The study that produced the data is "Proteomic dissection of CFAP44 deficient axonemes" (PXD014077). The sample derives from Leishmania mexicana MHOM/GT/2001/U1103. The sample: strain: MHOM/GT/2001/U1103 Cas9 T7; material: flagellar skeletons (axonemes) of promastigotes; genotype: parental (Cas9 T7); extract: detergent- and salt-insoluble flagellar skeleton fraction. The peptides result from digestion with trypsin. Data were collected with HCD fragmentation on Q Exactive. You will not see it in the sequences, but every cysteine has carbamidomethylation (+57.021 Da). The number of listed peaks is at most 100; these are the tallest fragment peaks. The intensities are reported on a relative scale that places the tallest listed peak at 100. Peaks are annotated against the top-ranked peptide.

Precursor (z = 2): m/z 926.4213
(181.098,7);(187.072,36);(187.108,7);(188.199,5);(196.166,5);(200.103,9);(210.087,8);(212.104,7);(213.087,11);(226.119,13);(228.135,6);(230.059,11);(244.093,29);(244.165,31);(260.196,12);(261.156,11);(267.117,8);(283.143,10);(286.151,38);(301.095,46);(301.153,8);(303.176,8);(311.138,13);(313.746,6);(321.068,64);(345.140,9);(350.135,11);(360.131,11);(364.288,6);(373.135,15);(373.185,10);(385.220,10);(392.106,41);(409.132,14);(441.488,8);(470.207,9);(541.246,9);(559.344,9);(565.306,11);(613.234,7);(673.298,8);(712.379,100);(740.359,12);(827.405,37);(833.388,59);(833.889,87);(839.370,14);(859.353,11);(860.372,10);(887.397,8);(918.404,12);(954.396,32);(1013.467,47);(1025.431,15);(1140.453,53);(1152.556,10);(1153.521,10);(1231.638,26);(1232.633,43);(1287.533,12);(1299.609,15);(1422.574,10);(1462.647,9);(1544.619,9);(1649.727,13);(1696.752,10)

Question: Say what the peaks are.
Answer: b2 (187.072) | internal VGA (228.135) | b3 (244.093) | internal YF-CO (283.143) | y3-NH3 (286.151) | y3 (303.176) | internal YF (311.138) | a4 (345.140) | internal GEY (350.135) | b4 (373.135) | y4-NH3 (385.220) | y5 (565.306) | y6 (712.379) | y12++ (740.359) | y7 (827.405) | y14++ (833.388) | y14++ isotope (833.889) | b7 (839.370) | y9 (1013.467) | b9 (1025.431) | b10 (1140.453) | y10-NH3 (1152.556) | b11 (1287.533) | y11-NH3 (1299.609)

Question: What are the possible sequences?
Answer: ADGEYFRADDFYVGAR - very high, 99%

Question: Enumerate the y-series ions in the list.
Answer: y3, y5, y6, y7, y9, y12 and y14.